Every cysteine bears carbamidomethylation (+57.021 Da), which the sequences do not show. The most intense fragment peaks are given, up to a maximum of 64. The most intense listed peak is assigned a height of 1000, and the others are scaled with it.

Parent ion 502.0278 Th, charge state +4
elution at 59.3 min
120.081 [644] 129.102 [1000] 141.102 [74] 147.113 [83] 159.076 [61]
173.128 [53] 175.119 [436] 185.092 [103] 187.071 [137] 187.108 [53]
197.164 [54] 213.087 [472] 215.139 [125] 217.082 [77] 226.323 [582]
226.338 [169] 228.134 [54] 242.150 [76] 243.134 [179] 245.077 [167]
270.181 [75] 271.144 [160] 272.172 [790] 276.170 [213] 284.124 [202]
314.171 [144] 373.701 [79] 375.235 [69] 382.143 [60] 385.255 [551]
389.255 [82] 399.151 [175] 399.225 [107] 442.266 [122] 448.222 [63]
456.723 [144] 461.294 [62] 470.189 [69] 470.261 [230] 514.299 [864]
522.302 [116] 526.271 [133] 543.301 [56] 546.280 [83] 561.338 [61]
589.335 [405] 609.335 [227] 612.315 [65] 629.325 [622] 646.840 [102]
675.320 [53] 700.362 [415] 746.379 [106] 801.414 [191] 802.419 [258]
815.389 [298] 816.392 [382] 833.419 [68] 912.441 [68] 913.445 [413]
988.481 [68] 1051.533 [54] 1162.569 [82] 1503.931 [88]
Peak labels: 175.119 [y1+]; 375.235 [y3+]; 522.302 [y4+]; 609.335 [y5+]; 373.701 [y6++]; 833.419 [y7+]; 1051.533 [y9+]; 526.271 [y9++]; 646.840 [y11++]; 276.170 [b7+++]; 816.392 [y7-NH3+]; 1162.569 [y10-NH3+]; 120.081 [imm. F]
Proposed sequence: KLEDVKLQAFSHSFSIR (prob. 99%)
Formula: C91H145N25O26
Theoretical neutral mass: 2004.0793 Da
Precursor error: +1.4 ppm
Matched intensity: 20%
Bond coverage: 9 of 16
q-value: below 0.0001
Order taken from the database: K1-K6, A9-F10, S15-I16
Probably mixed in: FKLEAPDADELPR/3 at m/z 500.93, with 272.172 [y2+]; 385.255 [y3+]; 389.255 [b3+]; 514.299 [y4+]; 589.335 [b5+]; 629.325 [y5+]; 700.362 [y6+]; 801.414 [b7+]; 815.389 [y7+]; 912.441 [y8+]

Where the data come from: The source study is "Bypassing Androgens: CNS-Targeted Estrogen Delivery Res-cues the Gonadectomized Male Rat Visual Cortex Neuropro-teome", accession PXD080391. Source species: Rattus norvegicus. Sample details: strain: Brown Norway; material: visual cortex; treatment: orchiectomy. The peptides result from digestion with trypsin. The measurements were made on Orbitrap Exploris 480.